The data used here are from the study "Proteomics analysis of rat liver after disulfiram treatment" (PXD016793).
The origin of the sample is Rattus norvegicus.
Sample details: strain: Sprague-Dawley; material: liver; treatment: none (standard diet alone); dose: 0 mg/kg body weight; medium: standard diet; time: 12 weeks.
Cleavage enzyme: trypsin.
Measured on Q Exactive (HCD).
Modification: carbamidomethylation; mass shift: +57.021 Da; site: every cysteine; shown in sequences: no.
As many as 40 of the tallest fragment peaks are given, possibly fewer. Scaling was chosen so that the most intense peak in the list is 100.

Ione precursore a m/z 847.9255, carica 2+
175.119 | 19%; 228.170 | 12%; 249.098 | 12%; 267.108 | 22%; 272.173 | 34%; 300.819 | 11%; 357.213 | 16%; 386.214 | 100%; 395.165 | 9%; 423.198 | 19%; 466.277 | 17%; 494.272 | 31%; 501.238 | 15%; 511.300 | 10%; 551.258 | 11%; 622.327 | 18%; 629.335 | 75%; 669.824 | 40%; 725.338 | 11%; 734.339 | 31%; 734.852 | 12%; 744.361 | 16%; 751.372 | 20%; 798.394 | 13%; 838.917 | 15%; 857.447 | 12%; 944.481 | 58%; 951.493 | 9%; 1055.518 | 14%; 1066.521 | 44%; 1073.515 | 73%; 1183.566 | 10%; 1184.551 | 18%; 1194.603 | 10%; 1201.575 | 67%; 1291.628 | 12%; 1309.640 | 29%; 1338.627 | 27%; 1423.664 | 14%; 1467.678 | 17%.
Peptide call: VKEHQESLDKDNPR [very high]
Molecular formula: C70H115N23O26 | Monoisotopic mass: 1693.8384 Da | Precursor error: -1.1 ppm | Cleavages seen: 13 of 13 | From protein: Cytochrome P450 2C11 (Cyp2c11, P08683) | Position in protein: 248-261
Fragment annotation: 175.119 -> y1+; 228.170 -> b2+; 249.098 -> internal-EH-H2O; 267.108 -> internal-EH; 272.173 -> y2+; 357.213 -> b3+; 386.214 -> y3+; 395.165 -> internal-EHQ; 466.277 -> a4+; 494.272 -> b4+; 501.238 -> y4+; 622.327 -> b5+; 629.335 -> y5+; 669.824 -> y11++; 725.338 -> y12-H2O++; 734.339 -> y12++; 744.361 -> y6+; 751.372 -> b6+; 798.394 -> y13++; 838.917 -> precursor-H2O++; 857.447 -> y7+; 944.481 -> y8+; 951.493 -> b8+; 1055.518 -> y9-H2O+; 1066.521 -> b9+; 1073.515 -> y9+; 1183.566 -> y10-H2O+; 1184.551 -> y10-NH3+; 1194.603 -> b10+; 1201.575 -> y10+; 1291.628 -> b11-H2O+; 1309.640 -> b11+; 1338.627 -> y11+; 1423.664 -> b12+; 1467.678 -> y12+